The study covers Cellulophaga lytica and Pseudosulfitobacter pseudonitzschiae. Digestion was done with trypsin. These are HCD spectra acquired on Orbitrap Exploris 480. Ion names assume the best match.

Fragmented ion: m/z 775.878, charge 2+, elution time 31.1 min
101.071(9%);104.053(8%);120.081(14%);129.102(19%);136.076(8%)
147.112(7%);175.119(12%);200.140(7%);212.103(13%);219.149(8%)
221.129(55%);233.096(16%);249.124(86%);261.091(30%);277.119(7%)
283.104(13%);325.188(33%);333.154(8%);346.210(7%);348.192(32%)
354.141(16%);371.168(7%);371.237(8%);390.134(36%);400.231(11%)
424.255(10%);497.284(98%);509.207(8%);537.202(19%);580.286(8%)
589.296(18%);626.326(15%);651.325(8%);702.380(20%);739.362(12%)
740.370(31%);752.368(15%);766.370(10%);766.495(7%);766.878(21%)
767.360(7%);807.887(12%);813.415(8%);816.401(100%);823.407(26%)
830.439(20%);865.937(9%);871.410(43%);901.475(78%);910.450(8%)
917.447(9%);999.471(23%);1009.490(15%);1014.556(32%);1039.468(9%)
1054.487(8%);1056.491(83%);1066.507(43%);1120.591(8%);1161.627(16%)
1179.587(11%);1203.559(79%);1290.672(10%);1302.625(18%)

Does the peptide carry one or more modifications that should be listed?
No, none to report.

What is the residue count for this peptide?
Peptide length = 13 residues.

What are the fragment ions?
101.071 [imm. Q], 104.053 [imm. M], 120.081 [imm. F], 129.102 [y1-H2O], 147.112 [y1], 233.096 [a2], 261.091 [b2], 346.210 [y3], 390.134 [b3], 509.207 [a4], 537.202 [b4], 589.296 [y5], 702.380 [y6], 766.878 [p-H2O++], 813.415 [y7-NH3], 830.439 [y7], 901.475 [y8], 1014.556 [y9], 1161.627 [y10], 1290.672 [y11]

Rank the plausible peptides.
1) MEEFIAQLNEAQK | 0.90

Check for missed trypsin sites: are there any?
It has none.

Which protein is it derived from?
DNA 3'-5' helicase (Celly_2771, F0RB11, Cellulophaga lytica), residues 1 to 13.